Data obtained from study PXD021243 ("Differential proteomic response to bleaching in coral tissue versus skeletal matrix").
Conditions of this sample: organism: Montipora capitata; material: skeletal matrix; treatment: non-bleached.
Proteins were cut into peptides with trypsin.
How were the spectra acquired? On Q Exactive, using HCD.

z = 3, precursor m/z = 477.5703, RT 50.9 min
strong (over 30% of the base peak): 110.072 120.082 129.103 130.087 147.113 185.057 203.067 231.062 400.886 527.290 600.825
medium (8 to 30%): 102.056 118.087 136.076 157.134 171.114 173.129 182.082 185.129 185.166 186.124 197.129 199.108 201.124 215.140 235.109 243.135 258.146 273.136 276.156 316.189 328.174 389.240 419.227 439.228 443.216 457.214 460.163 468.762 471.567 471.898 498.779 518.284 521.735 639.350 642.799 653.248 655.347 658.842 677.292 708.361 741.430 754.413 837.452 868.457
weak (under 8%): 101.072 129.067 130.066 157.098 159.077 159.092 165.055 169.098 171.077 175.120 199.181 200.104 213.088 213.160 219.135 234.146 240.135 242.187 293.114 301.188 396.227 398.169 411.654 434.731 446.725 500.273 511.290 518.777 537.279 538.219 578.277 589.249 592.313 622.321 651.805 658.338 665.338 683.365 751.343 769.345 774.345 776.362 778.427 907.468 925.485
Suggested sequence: DDFGKNVHELEK (near certain)
PTMs: none; Elemental formula: C62H95N17O22; Calculated monoisotopic mass: 1429.6838 Da; Bond coverage: 11 of 11; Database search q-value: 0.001; Observed mass: 1429.689 Da
Peaks accounted for: {"imm(E)": 102.056, "imm(H)": 110.072, "imm(F)": 120.082, "y(1)-H2O+": 129.103, "y(1)-NH3+": 130.087, "y(1)+": 147.113, "internal GK": 186.124, "a(2)+": 203.067, "internal EL-CO": 215.140, "b(2)+": 231.062, "internal EL": 243.135, "y(2)-H2O+": 258.146, "y(2)+": 276.156, "y(5)++": 328.174, "y(3)+": 389.240, "y(10)+++": 400.886, "y(7)++": 434.731, "y(11)+++": 439.228, "b(8)++": 457.214, "precursor-H2O+++": 471.567, "precursor-NH3+++": 471.898, "y(8)++": 498.779, "y(4)-H2O+": 500.273, "y(4)+": 518.284, "y(9)-NH3++": 518.777, "b(9)++": 521.735, "y(9)++": 527.290, "b(10)++": 578.277, "y(10)-NH3++": 592.313, "y(10)++": 600.825, "b(11)++": 642.799, "y(5)+": 655.347, "y(11)++": 658.338, "y(11)++ iso1": 658.842, "b(6)+": 677.292, "y(6)+": 754.413, "b(7)+": 776.362, "y(7)+": 868.457}